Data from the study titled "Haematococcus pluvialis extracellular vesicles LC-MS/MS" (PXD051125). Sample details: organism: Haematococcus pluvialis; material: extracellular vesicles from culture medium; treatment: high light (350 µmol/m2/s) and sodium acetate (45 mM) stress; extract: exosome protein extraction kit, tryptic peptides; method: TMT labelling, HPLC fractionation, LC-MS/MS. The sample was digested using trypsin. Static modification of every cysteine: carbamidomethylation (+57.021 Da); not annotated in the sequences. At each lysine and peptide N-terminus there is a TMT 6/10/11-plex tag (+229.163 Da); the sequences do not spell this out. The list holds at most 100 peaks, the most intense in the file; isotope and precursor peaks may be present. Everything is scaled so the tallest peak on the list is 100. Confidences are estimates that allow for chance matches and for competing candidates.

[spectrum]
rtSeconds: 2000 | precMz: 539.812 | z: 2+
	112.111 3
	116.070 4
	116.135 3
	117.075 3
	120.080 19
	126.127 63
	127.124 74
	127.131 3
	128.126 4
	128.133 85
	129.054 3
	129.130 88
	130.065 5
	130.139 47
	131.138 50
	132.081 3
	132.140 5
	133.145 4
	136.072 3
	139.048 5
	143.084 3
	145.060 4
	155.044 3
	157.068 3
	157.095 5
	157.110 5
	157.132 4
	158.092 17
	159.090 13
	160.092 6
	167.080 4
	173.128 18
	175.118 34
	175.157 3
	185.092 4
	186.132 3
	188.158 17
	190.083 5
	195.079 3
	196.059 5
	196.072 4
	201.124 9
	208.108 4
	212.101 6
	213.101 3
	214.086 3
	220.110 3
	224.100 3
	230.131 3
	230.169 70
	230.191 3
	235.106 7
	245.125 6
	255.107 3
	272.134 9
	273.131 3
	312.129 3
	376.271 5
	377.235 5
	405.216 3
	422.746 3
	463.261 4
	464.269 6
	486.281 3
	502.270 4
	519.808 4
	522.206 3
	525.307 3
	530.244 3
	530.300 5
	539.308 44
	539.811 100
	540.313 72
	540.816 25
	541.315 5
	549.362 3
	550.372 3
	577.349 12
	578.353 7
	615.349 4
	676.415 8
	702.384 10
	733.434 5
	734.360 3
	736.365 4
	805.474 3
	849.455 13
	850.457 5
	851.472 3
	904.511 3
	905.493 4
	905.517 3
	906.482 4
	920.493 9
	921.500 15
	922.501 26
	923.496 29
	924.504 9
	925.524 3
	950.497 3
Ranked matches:
* FSIVGGNR [99%]
Mods: only the fixed ones
Backbone bonds with an ion: 6 of 7
Peak labels:
F immonium 120.080
tag reporter 126.127
tag reporter 127.124
tag reporter 127.131
tag reporter 128.126
tag reporter 128.133
tag reporter 129.130
tag reporter 130.139
tag reporter 131.138
tag reporter isotope 132.140
y1-NH3 158.092
y1 175.118
intact tag 230.169
y2-NH3 272.134
b1 377.235
b2 464.269
y5 502.270
prec++ 539.811
prec++ isotope 540.313
prec++ 2nd isotope 540.816
prec++ 3rd isotope 541.315
a3 549.362
b3 577.349
b3 isotope 578.353
y6 615.349
b4 676.415
y7 702.384
b5 733.434
b7 904.511
b7 isotope 905.517